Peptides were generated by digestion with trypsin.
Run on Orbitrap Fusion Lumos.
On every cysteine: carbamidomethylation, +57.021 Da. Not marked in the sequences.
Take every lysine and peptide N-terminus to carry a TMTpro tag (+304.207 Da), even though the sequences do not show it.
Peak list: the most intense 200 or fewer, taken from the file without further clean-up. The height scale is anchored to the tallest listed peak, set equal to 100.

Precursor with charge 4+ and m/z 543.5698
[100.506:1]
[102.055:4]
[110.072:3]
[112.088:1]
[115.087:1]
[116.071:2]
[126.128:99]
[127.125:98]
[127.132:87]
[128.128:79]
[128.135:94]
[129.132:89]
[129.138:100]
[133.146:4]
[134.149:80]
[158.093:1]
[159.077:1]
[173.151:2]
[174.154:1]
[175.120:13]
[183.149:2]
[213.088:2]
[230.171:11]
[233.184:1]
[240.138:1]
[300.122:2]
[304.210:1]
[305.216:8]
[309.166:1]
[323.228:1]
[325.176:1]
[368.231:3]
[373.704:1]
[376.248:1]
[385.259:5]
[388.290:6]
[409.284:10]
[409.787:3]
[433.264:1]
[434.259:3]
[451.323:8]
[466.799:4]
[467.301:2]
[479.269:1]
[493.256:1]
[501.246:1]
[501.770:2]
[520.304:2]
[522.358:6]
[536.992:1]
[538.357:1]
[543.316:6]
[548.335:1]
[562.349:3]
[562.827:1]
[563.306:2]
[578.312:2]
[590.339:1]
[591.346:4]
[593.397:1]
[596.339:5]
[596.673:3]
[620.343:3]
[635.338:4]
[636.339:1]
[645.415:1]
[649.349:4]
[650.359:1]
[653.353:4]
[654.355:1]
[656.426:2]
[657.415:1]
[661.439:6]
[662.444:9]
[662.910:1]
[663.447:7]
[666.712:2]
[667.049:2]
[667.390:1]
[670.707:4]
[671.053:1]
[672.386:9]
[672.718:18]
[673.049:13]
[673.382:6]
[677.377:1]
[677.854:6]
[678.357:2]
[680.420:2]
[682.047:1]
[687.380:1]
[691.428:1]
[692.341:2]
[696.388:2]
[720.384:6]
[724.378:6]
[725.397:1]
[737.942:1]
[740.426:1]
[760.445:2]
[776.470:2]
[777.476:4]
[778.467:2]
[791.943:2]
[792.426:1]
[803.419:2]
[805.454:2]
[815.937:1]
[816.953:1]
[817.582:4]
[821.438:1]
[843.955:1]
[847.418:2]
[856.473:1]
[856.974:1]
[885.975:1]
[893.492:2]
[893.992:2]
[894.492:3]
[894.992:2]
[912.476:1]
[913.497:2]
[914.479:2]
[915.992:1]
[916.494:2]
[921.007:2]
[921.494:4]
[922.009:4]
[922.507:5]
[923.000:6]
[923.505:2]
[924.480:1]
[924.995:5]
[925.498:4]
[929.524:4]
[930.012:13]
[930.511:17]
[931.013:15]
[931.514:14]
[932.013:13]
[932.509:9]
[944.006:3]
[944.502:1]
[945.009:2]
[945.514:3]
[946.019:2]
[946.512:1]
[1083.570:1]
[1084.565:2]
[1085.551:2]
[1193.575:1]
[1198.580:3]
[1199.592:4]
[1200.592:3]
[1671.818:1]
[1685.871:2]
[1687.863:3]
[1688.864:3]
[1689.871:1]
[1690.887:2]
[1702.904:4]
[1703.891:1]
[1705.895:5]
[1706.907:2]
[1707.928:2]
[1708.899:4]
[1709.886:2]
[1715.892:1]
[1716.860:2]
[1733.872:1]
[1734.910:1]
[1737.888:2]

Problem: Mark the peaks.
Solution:
175.120: y1
385.259: y3
409.284: y4 2+
466.799: y5 2+
536.992: y8 3+
434.259: b1
563.306: b2
692.341: b3
562.827: b4 2+
620.343: b5 2+
677.854: b6 2+
596.339: b7 3+
158.093: y1-NH3
368.231: y3-NH3
102.055: immonium E
112.088: immonium R-NH3
305.216: tag ion
126.128: tag reporter
127.125: tag reporter
127.132: tag reporter
128.128: tag reporter
128.135: tag reporter
129.132: tag reporter
129.138: tag reporter
133.146: tag reporter
134.149: tag reporter
409.787: y4 2+ isotope
467.301: y5 2+ isotope
596.673: b7 3+ isotope
678.357: b6 2+ isotope

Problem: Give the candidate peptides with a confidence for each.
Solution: EEEKDDKPIR
Est. probability: 99%
Runners-up: -
Probable second peptide in the scan: AGSAETESAAK (3+, m/z 543.97): y1 451.323, b3 520.304, y2 522.358, b4 591.346, y3 593.397, b5 720.384, b6 821.438